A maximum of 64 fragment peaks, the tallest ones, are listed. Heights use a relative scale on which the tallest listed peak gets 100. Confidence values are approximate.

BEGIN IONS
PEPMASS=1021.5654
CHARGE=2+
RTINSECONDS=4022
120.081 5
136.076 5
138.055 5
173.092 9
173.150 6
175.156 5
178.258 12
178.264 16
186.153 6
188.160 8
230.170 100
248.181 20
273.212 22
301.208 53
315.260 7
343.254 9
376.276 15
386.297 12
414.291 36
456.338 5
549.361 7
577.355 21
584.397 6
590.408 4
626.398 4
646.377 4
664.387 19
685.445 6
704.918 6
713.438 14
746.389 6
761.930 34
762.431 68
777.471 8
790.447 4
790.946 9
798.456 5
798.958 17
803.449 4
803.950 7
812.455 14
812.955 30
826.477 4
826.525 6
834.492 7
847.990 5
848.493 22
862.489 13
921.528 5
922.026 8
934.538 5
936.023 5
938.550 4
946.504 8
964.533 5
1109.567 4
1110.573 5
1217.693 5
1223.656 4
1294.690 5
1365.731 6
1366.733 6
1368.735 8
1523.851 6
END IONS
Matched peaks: y2 173.092; b1 301.208; b2 414.291; b3 577.355; b4 664.387; b5 777.471; b6 834.492; b7 921.528; b10^2+ 761.930; b11^2+ 812.455; b4-18 646.377; b11-18^2+ 803.449; a1 273.212; a2 386.297; a3 549.361; imm F 120.081; imm Y 136.076; cleaved tag 230.170; b11-18^2+ isotope 803.950
Match: [TMT6plex]-ALYSLGSK[TMT6plex]EDTVFGP (confidence 99%)
Modified residues: a TMT 6/10/11-plex tag on the N-terminus and a TMT 6/10/11-plex tag on K8
Molecular formula: C88[13C]8H150N18[15N]2O28
Monoisotopic mass: 2041.1138 Da
Error: +1.2 ppm
Intensity explained: 46%
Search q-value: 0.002
Measured neutral mass: 2041.116 Da

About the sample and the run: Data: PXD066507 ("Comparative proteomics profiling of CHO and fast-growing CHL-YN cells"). In terms of species, the sample is from Cricetulus griseus. Experimental condition: tmt channels: CHO-K1-IgG cells, CHL-YN-IgG cells, lung tissue (triplicates); fraction: 12. The digestion used trypsin. Which instrument and fragmentation? Orbitrap Fusion Lumos and HCD.